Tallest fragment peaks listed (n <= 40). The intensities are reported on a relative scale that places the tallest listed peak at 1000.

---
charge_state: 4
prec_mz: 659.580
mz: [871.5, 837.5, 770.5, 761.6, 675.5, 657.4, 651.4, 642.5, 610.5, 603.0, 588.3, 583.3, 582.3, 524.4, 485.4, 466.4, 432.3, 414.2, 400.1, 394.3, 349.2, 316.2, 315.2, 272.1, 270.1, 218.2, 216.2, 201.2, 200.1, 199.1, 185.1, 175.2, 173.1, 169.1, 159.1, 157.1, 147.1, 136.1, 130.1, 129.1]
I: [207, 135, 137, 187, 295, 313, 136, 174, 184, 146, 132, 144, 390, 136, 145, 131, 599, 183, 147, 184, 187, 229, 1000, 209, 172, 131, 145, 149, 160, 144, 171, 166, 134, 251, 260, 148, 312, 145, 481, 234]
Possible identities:
1) KPPAPPSPVQSQSPSTNWS[+79.9663]PAVPAK: 60%
2) KPPAPPSPVQSQS[+79.9663]PSTNWSPAVPAK: 25%
3) KPPAPPSPVQS[+79.9663]QSPSTNWSPAVPAK: 5%
These differ only in where the modification sits.
Source protein: Serine/arginine repetitive matrix protein 1 (Srrm1, Q52KI8) | Protein's organism: Mus musculus
Identified fragments (first sequence):
147.1: y1
159.1: imm(W)
200.1: y2-H2O
218.2: y2
315.2: y3
394.3: b4
414.2: y4
485.4: y5
582.3: y6
583.3: y6+i
588.3: b6
642.5: b13-H2O^2
651.4: y7-H3PO4 or b13^2
657.4: b7-H2O
675.5: b7
837.5: y8-H3PO4
871.5: b9

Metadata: The sample was prepared from Mus musculus. Spectra from Orbitrap Fusion Lumos. Fragment tolerance: 0.5 m/z.